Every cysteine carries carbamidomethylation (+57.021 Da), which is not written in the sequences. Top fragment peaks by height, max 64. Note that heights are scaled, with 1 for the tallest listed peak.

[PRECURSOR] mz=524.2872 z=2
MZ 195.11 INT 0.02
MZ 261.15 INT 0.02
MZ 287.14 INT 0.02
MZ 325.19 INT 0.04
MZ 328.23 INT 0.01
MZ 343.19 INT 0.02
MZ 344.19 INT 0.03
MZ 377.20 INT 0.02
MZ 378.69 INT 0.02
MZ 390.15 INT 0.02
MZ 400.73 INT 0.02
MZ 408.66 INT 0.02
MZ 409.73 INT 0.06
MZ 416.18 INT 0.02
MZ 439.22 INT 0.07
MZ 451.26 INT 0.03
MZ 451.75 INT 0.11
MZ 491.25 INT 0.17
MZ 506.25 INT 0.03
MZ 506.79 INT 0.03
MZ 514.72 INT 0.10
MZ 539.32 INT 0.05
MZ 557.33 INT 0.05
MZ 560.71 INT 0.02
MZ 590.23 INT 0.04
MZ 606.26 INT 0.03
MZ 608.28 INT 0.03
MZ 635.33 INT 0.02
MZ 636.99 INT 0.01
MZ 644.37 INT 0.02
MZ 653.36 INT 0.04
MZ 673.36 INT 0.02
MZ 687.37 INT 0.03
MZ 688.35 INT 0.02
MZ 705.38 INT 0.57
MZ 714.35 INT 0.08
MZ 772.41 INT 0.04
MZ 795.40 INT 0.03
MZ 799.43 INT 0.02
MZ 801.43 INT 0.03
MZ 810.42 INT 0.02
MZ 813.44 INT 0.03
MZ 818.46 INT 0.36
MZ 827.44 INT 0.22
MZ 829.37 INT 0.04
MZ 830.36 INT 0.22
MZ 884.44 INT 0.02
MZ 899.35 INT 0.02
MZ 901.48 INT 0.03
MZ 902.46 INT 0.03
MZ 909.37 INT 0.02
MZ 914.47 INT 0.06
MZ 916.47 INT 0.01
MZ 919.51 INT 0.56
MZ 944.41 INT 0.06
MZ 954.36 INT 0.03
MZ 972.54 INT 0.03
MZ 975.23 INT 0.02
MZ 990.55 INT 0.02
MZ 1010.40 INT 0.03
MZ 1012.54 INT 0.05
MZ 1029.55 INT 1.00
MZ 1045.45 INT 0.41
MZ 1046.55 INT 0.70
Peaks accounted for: 705.38 y5, 919.51 y7, 818.46 y6, 491.25 y4, 451.75 y7-NH3++, 409.73 y6++, 539.32 b5-H2O, 557.33 b5, 325.19 b4-H2O, 772.41 b7, 653.36 b6-H2O, 972.54 y8-H2O, 451.26 y7-H2O++, 901.48 y7-H2O, 687.37 y5-H2O, 801.43 y6-NH3, 344.19 y5-H2O++, 377.20 y3, 688.35 y5-NH3, 884.44 b8-NH3, 400.73 y6-H2O++, 990.55 y8
First choice: GATLK[+86.0368]NTEK (0.90)
Modifications: hydroxyisobutyrylation on K5 | Formula: C44H78N12O17 | Calculated mass: 1046.5608 Da | Precursor error: -0.9 ppm | Matched intensity: 39% | Backbone bonds with an ion: 7 of 8 | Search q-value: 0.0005 | Precursor neutral mass: 1046.560 Da

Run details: The sample was taken from Mus musculus. Sample conditions: material: kidney. Protease for the digest: trypsin. The instrument in this experiment was timsTOF Pro. Where isotope peaks gave a fragment's charge, it was converted to its singly charged m/z.